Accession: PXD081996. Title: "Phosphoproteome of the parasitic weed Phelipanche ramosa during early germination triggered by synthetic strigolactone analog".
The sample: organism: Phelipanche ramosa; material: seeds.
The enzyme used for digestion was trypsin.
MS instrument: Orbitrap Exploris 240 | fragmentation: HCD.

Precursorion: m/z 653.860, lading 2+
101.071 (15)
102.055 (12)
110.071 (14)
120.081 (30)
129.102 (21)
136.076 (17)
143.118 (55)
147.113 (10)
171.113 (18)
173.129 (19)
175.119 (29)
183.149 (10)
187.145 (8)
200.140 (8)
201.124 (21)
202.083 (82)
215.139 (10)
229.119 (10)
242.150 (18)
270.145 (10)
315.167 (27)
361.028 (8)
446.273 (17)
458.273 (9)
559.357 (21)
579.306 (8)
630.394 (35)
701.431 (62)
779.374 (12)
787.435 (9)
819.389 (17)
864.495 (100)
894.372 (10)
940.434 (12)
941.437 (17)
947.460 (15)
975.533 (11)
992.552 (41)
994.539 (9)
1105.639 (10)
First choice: SNLQYAALSALR (0.99)
Chemical formula: C57H95N17O18; Share of listed intensity explained: 61%; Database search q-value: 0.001; Neutral mass: 1305.705 Da
Annotation:
y1 175.119
y4 446.273
y5 559.357
y6 630.394
y7 701.431
y8 864.495
y9 992.552
y10 1105.639
b2 202.083
b3 315.167
y9-17 975.533
int(LS-28) 173.129
int(LS) 201.124
int(LQ) 242.150
immonium Q 101.071
immonium Y 136.076